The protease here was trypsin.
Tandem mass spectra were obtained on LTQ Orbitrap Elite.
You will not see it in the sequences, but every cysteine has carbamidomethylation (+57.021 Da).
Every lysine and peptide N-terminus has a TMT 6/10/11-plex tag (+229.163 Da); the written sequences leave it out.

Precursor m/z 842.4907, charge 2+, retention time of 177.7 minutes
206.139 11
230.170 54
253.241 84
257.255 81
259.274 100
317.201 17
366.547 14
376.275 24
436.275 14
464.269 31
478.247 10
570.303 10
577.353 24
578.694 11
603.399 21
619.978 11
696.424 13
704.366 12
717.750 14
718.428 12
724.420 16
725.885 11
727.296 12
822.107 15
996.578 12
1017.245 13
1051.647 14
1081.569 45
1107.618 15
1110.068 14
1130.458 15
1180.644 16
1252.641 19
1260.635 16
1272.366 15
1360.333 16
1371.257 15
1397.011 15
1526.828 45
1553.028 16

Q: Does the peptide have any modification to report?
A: Negative.

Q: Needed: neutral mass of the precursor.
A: 1682.967 Da; that is (m/z − 1.00728) times 2.

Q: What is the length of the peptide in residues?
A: Residue count: 10.

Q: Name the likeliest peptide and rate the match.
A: SFLFLEDVQK, probability 99%

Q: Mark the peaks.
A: intact tag (230.170); b7 (1081.569); b2 (464.269); b3 (577.353); y1 (376.275); y3 (603.399); b1 (317.201); b8 (1180.644); b4 (724.420); y7 (1107.618); a2 (436.275); a4 (696.424); y4 (718.428)

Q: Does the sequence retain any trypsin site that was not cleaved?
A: No site was missed.

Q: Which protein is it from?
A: Signal transducer and activator of transcription 5B (MGAL_10B092482, A0A8B6EWX1), residues 341 to 350.

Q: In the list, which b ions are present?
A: b1, b2, b3, b4, b7 and b8.